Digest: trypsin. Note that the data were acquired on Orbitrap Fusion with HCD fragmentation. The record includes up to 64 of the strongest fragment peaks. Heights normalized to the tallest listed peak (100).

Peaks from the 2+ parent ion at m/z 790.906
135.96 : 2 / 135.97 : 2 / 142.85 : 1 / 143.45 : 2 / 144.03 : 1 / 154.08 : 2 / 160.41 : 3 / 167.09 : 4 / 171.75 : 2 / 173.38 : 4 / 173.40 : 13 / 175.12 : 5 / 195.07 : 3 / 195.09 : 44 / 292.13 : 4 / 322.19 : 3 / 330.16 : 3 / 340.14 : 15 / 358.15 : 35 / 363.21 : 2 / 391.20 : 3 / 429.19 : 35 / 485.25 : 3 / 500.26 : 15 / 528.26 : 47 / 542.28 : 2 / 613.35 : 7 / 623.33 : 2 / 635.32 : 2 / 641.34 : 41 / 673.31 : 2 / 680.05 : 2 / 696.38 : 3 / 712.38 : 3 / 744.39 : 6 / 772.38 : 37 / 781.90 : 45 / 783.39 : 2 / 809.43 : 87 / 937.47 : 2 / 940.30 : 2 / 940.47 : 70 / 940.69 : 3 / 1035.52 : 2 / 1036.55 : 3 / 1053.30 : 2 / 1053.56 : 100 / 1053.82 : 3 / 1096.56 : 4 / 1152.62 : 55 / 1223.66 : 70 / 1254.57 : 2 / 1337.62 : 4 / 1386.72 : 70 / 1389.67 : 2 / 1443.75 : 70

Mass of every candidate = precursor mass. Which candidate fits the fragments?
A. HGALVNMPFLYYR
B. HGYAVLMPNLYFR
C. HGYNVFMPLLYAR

HGYAVLMPNLYFR, labeled B.

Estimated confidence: confident, 99%
Fragment annotation:
ion	m/z
y1	175.12
y2	322.19
y3	485.25
y5	712.38
y6	809.43
y7	940.47
y8	1053.56
y9	1152.62
y10	1223.66
y11	1386.72
y12	1443.75
b2	195.09
b3	358.15
b4	429.19
b5	528.26
b6	641.34
b7	772.38
b10	1096.56
b3-H2O	340.14
b6-H2O	623.33
b12-NH3	1389.67
a2	167.09
a3	330.16
a5	500.26
a6	613.35
a7	744.39
p-H2O++	781.90
internal GYA	292.13
internal NLY	391.20
internal PNLYF	635.32